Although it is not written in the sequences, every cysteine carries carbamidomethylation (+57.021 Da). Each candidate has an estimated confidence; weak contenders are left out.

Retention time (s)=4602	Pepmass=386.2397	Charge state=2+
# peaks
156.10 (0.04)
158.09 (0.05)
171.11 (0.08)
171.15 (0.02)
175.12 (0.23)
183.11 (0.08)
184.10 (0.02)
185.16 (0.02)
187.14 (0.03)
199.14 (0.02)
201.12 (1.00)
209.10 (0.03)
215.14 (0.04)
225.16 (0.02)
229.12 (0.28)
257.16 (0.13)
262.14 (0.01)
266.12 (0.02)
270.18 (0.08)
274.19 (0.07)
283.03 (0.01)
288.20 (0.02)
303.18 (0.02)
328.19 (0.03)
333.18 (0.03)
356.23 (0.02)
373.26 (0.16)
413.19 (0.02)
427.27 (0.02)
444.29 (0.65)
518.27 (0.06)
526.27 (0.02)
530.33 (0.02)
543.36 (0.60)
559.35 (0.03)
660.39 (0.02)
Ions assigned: 175.12 [y1 +R], 274.19 [y2 +V], 373.26 [y3 +V], 444.29 [y4 +A], 543.36 [y5 +V], 229.12 [b2 +DL], 328.19 [b3 +V], 158.09 [y1-NH3], 257.16 [y2-NH3], 356.23 [y3-NH3], 427.27 [y4-NH3], 201.12 [a2], 171.11 [int. VA], 171.15 [int. VV-CO], 199.14 [int. VV], 270.18 [int. VAV]
First choice: DLVAVVR (0.99)
Modifications: none | Elemental formula: C34H62N10O10 | Precursor mass error: -0.2 ppm | Matched intensity: 86% | Cleavages seen: 5 of 6 | From protein: Phosphogluconate dehydratase (edd, P31961) | Protein positions: 469-475 | Stretches of unproven order: D1-L2
Further peaks fit a co-eluting peptide: AHGFLIGGTAGR/3 at m/z 386.21, with 209.10 [b2], 266.12 [b3], 303.18 [y3], 413.19 [b4], 518.27 [y6], 526.27 [b5]

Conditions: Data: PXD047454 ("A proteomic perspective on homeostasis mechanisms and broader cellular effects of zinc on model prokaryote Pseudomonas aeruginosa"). Sample organism: Pseudomonas aeruginosa PAO1. Recorded for this sample: material: cells; medium: M9 minimal medium; time: 16 h (mid-log phase). Proteins were cut into peptides with trypsin. Spectrometer: Q Exactive.